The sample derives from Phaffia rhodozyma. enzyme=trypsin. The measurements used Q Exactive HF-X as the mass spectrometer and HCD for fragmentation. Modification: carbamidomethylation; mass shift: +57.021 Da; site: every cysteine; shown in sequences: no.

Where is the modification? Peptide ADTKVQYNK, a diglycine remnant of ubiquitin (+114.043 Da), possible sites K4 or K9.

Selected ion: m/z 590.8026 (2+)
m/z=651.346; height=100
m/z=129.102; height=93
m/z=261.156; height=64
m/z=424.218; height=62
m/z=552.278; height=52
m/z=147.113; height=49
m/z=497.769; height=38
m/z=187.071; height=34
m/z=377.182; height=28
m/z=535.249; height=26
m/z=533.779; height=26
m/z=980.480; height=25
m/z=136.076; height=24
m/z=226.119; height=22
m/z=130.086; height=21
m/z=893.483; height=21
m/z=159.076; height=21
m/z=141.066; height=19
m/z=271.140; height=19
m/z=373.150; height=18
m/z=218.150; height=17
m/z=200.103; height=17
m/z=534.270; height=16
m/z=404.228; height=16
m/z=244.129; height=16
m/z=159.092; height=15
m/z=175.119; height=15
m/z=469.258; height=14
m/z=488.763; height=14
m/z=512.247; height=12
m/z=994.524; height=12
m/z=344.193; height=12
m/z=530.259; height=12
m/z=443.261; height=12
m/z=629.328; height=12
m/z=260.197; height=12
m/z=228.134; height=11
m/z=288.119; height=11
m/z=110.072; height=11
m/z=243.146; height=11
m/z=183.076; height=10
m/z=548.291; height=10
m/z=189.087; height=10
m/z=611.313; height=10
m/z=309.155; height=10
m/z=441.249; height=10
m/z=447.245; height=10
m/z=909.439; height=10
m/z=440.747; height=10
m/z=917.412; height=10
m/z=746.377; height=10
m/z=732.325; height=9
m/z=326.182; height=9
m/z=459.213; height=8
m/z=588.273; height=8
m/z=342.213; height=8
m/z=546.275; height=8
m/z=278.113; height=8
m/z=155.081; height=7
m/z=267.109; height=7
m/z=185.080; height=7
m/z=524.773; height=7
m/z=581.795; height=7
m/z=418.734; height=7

The peptide is ADTK[+114.0429]VQYNK, with the modification on K4. Placement on K4 fits y3 at 424.218, y4 at 552.278 and y5 at 651.346; placement on K9 does not.

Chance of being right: 0.99
Marked peaks: {"129.102": "y1-H2O", "130.086": "y1-NH3", "136.076": "immonium Y", "147.113": "y1", "159.076": "a2", "187.071": "b2", "228.134": "internal VQ", "243.146": "y2-H2O", "244.129": "y2-NH3", "261.156": "y2", "278.113": "internal YN", "288.119": "b3", "326.182": "internal TK[+114.0429]-H2O", "342.213": "internal K[+114.0429]V", "344.193": "internal TK[+114.0429]", "424.218": "y3", "443.261": "internal TK[+114.0429]V", "447.245": "y6²⁺", "488.763": "y7-H2O²⁺", "497.769": "y7²⁺", "512.247": "b4-H2O", "530.259": "b4", "534.270": "y4-H2O", "535.249": "y4-NH3", "546.275": "y8-H2O²⁺", "552.278": "y4", "581.795": "precursor-H2O²⁺", "611.313": "b5-H2O", "629.328": "b5", "651.346": "y5", "893.483": "y6", "994.524": "y7"}